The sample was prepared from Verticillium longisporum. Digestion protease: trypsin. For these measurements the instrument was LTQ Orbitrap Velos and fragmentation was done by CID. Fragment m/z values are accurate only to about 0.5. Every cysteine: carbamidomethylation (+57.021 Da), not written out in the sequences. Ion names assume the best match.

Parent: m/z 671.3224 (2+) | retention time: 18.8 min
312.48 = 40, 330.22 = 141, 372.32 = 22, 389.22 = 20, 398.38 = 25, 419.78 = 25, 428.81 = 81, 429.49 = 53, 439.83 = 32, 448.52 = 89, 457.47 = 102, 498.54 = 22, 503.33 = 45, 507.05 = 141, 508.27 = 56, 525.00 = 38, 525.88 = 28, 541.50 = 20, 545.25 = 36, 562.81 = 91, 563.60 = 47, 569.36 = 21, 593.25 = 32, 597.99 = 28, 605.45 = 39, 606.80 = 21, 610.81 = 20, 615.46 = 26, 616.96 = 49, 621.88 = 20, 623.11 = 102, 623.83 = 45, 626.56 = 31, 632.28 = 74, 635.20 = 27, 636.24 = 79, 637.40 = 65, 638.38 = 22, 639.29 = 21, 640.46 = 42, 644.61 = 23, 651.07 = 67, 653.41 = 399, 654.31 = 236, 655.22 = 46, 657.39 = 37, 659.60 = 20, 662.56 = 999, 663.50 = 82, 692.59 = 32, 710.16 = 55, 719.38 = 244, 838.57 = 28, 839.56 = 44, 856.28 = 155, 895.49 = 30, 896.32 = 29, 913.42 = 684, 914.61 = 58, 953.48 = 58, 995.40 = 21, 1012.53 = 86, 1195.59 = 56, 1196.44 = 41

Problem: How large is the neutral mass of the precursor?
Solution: Computed: 1340.630 Da. Method: (m/z − 1.00728) × 2.

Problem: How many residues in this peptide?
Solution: 13 residues long.

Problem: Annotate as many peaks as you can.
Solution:
mz,ion
389.22,y4
503.33,y5 +N
632.28,y6 +E
719.38,y7 +S
856.28,y8 +H
428.81,y8++
913.42,y9 +G
457.47,y9++
1012.53,y10 +V
507.05,y10++
606.80,y12++ +SL
330.22,b3 +[Formyl]-TSL
953.48,b9
562.81,b11++ +NG
895.49,y9-H2O
448.52,y9-H2O++
662.56,precursor-H2O++
914.61,y9 M+1

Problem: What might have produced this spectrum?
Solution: [Formyl]-TSLVGHSENNGAK (high)

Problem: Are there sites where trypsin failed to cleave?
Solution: No site was missed.

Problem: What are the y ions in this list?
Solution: y4, y5, y6, y7, y8, y9, y10 and y12.